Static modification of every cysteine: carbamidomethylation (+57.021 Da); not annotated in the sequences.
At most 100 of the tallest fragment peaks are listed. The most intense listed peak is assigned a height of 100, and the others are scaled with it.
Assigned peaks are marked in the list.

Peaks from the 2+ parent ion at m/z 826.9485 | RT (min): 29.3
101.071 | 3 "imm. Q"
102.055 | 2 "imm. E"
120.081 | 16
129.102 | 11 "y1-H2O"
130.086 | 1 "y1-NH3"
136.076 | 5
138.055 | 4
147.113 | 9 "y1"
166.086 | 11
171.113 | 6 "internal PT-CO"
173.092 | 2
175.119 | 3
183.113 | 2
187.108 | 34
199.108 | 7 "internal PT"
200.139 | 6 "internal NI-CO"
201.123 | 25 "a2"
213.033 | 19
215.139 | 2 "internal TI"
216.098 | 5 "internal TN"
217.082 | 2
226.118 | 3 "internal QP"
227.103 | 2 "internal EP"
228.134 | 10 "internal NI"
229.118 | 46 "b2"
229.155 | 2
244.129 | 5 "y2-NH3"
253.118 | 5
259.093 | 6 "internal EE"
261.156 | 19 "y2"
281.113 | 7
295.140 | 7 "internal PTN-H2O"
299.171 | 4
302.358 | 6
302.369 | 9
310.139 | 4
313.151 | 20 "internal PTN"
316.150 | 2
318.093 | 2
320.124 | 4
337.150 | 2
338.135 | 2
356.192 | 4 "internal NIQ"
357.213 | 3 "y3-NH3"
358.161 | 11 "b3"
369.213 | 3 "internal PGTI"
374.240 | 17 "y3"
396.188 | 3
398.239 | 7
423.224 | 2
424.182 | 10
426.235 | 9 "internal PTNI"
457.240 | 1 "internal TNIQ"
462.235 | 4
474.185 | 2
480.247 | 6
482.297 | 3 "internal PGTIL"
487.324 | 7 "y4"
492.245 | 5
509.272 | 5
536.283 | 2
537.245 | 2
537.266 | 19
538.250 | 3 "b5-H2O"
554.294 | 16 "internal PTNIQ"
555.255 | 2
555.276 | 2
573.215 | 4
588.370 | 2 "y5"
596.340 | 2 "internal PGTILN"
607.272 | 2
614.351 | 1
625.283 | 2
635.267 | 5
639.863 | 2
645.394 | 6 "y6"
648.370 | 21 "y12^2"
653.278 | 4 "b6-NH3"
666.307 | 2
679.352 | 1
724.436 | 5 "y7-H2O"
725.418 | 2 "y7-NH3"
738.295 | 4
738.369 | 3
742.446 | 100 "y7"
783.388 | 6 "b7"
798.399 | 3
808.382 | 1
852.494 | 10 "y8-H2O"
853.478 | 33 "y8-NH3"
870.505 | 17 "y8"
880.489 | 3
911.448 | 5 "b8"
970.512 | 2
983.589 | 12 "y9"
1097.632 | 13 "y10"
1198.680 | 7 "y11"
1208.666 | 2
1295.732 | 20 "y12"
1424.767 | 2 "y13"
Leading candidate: VEEPTNIQPGTILNK
Estimated confidence: almost certain
Precursor error: +2.6 ppm
Bond coverage: 13 of 14
Source protein: Lon protease (lon, A0A128JGR0)
Protein positions: 789-803
Protein's organism: Legionella pneumophila
Observed mass: 1651.882 Da

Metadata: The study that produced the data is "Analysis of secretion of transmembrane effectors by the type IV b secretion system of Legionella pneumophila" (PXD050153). organism=Legionella pneumophila. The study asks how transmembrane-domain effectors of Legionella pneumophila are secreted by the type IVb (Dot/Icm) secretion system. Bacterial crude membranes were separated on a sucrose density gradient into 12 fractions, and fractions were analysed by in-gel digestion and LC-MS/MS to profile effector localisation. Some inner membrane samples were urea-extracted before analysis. The digesting enzyme was trypsin. Data were collected with HCD fragmentation on Q Exactive.